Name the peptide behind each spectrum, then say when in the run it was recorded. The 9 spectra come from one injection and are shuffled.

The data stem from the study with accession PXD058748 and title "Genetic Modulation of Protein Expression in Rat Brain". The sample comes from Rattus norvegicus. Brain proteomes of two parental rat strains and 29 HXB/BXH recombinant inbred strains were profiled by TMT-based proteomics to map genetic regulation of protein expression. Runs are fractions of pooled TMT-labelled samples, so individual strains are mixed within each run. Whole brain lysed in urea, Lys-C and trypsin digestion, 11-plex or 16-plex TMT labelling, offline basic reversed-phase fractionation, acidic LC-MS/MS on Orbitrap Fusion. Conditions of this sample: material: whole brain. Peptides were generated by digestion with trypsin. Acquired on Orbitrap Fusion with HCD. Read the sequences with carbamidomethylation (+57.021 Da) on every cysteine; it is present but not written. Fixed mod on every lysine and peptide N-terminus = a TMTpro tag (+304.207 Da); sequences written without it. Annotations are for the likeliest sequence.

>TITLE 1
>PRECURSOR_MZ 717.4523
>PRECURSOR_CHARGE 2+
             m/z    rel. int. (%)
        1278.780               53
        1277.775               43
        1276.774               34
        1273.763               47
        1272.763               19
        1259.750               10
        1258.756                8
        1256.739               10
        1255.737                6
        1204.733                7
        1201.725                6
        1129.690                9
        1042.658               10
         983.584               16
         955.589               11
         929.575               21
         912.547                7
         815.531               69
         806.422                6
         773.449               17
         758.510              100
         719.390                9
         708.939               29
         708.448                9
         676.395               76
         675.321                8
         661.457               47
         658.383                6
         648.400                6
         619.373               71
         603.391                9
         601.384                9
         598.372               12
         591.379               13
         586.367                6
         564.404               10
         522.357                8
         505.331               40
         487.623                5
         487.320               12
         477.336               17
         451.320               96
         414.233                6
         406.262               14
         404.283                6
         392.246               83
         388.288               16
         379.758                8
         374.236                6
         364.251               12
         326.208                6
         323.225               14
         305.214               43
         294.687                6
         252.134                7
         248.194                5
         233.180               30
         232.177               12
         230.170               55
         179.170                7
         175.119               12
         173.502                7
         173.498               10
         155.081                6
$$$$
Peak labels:
  451.320 y1
  564.404 y2
  661.457 y3
  758.510 y4
  379.758 y4^2
  815.531 y5
  929.575 y6
  1042.658 y7
  392.246 b1
  505.331 b2
  619.373 b3
  676.395 b4
  773.449 b5
  983.584 b7
  912.547 y6-17
  487.320 b2-18
  658.383 b4-18
  364.251 a1
  477.336 a2
  591.379 a3
  648.400 a4
  955.589 a7
  708.448 parent-18^2
  708.939 parent-17^2
  155.081 internal-GP
  252.134 internal-GPP
  305.214 tag ion
Rank 1: SLNGPPLK, 0.99
RT: 42.1 min

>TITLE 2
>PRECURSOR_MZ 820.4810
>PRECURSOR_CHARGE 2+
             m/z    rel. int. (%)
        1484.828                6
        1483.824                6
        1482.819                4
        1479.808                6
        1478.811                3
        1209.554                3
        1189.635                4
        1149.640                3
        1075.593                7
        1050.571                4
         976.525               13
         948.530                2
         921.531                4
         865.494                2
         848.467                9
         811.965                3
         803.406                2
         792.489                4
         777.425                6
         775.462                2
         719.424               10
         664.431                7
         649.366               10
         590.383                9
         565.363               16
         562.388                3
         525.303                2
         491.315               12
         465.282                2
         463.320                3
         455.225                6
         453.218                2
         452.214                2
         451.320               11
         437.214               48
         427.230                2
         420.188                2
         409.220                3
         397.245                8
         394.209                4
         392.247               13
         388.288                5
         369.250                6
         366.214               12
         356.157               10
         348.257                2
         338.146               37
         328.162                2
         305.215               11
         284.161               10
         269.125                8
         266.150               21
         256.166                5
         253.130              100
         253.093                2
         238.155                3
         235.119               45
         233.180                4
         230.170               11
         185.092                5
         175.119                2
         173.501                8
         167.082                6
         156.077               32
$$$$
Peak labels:
  451.320 y1
  565.363 y2
  664.431 y3
  792.489 y4
  921.531 y5
  1050.571 y6
  1149.640 y7
  392.247 b1
  491.315 b2
  590.383 b3
  719.424 b4
  848.467 b5
  976.525 b6
  1075.593 b7
  1189.635 b8
  775.462 y4-17
  463.320 a2
  562.388 a3
  948.530 a6
  811.965 parent-17^2
  305.215 tag ion
Rank 1: SVVEEQVNK, 0.99
RT: 30.6 min

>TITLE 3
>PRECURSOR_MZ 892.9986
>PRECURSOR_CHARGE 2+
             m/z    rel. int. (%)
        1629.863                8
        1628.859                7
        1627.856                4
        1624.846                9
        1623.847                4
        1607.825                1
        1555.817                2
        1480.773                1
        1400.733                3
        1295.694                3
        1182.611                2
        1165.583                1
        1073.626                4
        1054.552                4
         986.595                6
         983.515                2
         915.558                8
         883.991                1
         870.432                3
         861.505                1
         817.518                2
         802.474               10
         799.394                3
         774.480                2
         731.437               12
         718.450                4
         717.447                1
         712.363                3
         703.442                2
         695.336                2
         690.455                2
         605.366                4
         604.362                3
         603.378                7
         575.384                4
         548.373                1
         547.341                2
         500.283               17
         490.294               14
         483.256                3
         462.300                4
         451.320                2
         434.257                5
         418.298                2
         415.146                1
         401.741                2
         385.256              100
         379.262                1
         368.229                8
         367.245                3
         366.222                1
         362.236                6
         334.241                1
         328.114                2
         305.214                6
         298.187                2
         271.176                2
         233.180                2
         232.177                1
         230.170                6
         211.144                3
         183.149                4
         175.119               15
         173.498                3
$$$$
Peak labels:
  175.119 y1
  385.256 y3
  500.283 y4
  712.363 y6
  799.394 y7
  870.432 y8
  983.515 y9
  1054.552 y10
  1182.611 y11
  1295.694 y12
  362.236 b1
  490.294 b2
  603.378 b3
  731.437 b4
  802.474 b5
  915.558 b6
  986.595 b7
  1073.626 b8
  1400.733 b11
  271.176 y2-17
  367.245 y3-18
  368.229 y3-17
  483.256 y4-17
  695.336 y6-17
  1165.583 y11-17
  1480.773 b12-17
  334.241 a1
  462.300 a2
  575.384 a3
  703.442 a4
  774.480 a5
  883.991 parent-18^2
  183.149 internal-PI-28
  211.144 internal-PI
  328.114 internal-PDD
  415.146 internal-SPDD
  305.214 tag ion
Rank 1: GQIQALASPDDPIR, 0.99
RT: 49.8 min

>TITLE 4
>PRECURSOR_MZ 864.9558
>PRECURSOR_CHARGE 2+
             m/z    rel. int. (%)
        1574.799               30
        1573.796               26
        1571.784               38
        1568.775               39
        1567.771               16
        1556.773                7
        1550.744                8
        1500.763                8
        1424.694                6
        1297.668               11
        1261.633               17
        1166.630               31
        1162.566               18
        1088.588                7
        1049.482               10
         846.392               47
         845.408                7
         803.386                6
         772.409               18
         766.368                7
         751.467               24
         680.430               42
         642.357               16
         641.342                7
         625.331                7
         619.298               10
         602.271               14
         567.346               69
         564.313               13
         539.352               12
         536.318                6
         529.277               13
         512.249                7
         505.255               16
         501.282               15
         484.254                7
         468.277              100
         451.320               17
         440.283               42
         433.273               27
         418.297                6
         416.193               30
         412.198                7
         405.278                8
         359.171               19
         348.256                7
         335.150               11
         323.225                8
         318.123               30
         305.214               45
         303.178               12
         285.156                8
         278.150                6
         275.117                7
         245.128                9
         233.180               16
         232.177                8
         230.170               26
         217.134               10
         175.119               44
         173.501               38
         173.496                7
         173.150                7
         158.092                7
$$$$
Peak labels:
  175.119 y1
  335.150 y2
  505.255 y4
  619.298 y5
  766.368 y6
  1049.482 y9
  1162.566 y10
  1261.633 y11
  468.277 b1
  567.346 b2
  680.430 b3
  751.467 b4
  158.092 y1-17
  318.123 y2-17
  602.271 y5-17
  846.392 y7-17
  440.283 a1
  539.352 a2
  217.134 internal-PF-28
  245.128 internal-PF
  285.156 internal-NGI
  359.171 internal-PFN
  416.193 internal-PFNG
  529.277 internal-PFNGI
  305.214 tag ion
Rank 1: YVLADPFNGICR, 0.99
RT: 77.8 min

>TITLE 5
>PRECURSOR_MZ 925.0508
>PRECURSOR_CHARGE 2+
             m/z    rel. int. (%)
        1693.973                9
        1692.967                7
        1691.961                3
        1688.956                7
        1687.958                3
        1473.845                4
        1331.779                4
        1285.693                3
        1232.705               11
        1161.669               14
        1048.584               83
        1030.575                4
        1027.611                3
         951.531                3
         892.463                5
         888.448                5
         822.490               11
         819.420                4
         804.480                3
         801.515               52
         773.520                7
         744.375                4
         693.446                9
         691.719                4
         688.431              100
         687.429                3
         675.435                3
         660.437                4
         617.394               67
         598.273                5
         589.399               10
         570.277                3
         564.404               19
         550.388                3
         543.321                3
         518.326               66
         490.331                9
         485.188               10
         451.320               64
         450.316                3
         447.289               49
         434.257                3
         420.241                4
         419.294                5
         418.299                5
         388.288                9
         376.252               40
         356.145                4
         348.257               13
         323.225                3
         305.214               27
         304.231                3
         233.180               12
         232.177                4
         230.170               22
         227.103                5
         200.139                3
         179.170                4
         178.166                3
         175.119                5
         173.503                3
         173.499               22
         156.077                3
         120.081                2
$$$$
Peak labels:
  451.320 y1
  564.404 y2
  693.446 y3
  822.490 y4
  951.531 y5
  1048.584 y6
  1161.669 y7
  1232.705 y8
  1331.779 y9
  1473.845 y11
  376.252 b1
  447.289 b2
  518.326 b3
  617.394 b4
  688.431 b5
  801.515 b6
  1027.611 b8
  1285.693 b10
  675.435 y3-18
  804.480 y4-18
  1030.575 y6-18
  348.257 a1
  419.294 a2
  490.331 a3
  589.399 a4
  660.437 a5
  773.520 a6
  227.103 internal-PE
  356.145 internal-PEE
  485.188 internal-PEEE
  598.273 internal-PEEEL
  305.214 tag ion
Rank 1: AAAVALPEEELK, 0.99
RT: 62.4 min

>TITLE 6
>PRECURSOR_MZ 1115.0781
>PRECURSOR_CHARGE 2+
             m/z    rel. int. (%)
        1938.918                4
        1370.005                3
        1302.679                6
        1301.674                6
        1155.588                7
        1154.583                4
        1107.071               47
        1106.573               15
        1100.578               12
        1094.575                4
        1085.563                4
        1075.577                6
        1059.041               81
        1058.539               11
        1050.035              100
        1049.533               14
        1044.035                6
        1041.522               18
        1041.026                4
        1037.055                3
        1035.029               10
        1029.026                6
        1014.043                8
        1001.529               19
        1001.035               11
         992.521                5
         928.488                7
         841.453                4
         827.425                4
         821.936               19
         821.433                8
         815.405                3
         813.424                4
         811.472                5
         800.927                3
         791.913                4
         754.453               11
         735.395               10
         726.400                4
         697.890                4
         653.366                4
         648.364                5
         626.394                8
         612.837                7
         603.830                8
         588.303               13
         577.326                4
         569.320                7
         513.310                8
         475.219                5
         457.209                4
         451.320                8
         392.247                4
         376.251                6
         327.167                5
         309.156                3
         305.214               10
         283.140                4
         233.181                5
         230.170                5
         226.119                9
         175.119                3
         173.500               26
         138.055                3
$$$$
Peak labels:
  588.303 y5
  841.453 y7
  928.488 y8
  1154.583 y10
  392.247 b1
  577.326 b3
  648.364 b4
  735.395 b5
  1075.577 b8
  1301.674 b10
  821.433 b13^2
  1049.533 b17^2
  726.400 y6-18
  1041.026 b17-17^2
  1106.573 parent-17^2
  305.214 tag ion
  1302.679 b10 13C
Rank 1: SGQASPSRPESPRPPFDL, 0.99
RT: 46.0 min

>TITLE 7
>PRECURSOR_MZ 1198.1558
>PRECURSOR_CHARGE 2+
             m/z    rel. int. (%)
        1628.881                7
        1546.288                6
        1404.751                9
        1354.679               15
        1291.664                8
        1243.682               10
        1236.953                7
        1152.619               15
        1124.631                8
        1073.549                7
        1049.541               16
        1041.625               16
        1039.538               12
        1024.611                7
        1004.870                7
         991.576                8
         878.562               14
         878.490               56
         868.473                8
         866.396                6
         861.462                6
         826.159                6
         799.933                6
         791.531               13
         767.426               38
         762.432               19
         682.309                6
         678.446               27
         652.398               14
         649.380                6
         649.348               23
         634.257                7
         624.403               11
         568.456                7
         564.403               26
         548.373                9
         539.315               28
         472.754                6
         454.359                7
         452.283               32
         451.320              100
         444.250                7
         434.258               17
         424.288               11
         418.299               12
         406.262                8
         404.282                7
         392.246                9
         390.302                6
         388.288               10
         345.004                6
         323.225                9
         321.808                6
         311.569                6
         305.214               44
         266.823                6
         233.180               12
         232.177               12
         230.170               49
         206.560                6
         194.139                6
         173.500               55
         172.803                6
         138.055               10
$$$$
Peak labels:
  451.320 y1
  564.403 y2
  678.446 y3
  791.531 y4
  878.562 y5
  1041.625 y6
  1243.682 y8
  1628.881 y12
  452.283 b1
  539.315 b2
  652.398 b3
  767.426 b4
  868.473 b5
  1039.538 b7
  1152.619 b8
  1354.679 b10
  424.288 a1
  624.403 a3
  1124.631 a8
  305.214 tag ion
Rank 1: FSIDTNGISDYSLNIK, 0.99
RT: 89.2 min

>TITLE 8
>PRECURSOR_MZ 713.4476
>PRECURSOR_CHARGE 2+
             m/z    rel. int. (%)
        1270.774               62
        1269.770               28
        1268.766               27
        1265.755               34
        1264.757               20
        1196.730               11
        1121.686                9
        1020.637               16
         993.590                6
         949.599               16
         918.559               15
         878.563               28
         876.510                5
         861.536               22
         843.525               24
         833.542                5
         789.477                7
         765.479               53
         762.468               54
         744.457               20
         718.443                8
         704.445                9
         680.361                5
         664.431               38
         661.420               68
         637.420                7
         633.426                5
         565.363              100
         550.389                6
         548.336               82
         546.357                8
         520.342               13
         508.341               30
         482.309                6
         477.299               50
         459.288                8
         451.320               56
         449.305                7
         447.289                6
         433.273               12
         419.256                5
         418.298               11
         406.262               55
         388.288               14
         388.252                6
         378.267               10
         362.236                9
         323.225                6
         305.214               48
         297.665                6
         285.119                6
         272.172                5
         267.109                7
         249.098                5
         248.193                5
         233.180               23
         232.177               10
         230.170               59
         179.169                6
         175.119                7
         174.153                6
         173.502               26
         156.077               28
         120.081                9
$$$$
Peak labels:
  451.320 y1
  508.341 y2
  565.363 y3
  664.431 y4
  765.479 y5
  878.563 y6
  949.599 y7
  1020.637 y8
  406.262 b1
  477.299 b2
  548.336 b3
  661.420 b4
  762.468 b5
  861.536 b6
  918.559 b7
  459.288 b2-18
  744.457 b5-18
  843.525 b6-18
  378.267 a1
  449.305 a2
  520.342 a3
  633.426 a4
  833.542 a6
  704.445 parent-18^2
  305.214 tag ion
Rank 1: TAALTVGGK, 0.99
RT: 37.1 min

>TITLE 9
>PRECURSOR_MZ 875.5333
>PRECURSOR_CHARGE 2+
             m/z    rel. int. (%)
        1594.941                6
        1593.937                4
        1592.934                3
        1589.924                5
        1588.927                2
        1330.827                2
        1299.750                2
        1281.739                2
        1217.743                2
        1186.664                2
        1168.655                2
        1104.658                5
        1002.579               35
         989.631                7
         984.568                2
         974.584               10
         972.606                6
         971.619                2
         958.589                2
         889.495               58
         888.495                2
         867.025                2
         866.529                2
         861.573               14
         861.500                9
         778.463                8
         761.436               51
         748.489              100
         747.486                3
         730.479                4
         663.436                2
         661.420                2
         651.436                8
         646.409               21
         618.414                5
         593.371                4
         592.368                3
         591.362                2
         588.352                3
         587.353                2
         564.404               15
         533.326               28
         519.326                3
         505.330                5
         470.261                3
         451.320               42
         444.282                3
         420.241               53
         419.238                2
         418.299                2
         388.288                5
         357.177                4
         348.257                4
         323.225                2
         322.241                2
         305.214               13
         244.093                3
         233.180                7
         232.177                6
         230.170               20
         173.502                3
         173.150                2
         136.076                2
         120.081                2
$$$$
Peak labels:
  451.320 y1
  564.404 y2
  651.436 y3
  748.489 y4
  861.573 y5
  989.631 y6
  1104.658 y7
  1217.743 y8
  1330.827 y9
  420.241 b1
  533.326 b2
  646.409 b3
  761.436 b4
  889.495 b5
  1002.579 b6
  1186.664 b8
  1299.750 b9
  730.479 y4-18
  971.619 y6-18
  972.606 y6-17
  984.568 b6-18
  1168.655 b8-18
  1281.739 b9-18
  505.330 a2
  618.414 a3
  861.500 a5
  974.584 a6
  866.529 parent-18^2
  867.025 parent-17^2
  244.093 internal-DQ
  357.177 internal-LDQ
  470.261 internal-LLDQ
  305.214 tag ion
Rank 1: DLLDQLPSLK, 0.99
RT: 89.6 min